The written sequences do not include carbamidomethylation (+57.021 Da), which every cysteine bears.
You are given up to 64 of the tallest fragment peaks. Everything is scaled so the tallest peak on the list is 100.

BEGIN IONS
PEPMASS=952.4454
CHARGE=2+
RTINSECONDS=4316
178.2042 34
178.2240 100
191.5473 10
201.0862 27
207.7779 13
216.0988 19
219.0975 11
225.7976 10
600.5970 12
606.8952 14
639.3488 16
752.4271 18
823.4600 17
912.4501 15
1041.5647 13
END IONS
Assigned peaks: 201.09 y2-18, 216.10 b2, 219.10 y2, 639.35 int(PEK(+114.04)VA), 752.43 int(PEK(+114.04)VAL), 1041.56 y9
Candidate peptides:
* QSNPEFCPEK(+114.04)VALAEA, probability 60%

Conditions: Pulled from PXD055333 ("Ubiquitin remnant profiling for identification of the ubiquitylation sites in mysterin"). The sample derives from Homo sapiens. Recorded for this sample: strain: HEK293T; material: cells; genotype: mysterin RZ finger mutant (H4509A) overexpression; extract: K-ε-GG ubiquitin remnant peptide enrichment. Proteins were proteolysed with trypsin. Instrument = Orbitrap Fusion Lumos; fragmentation = HCD.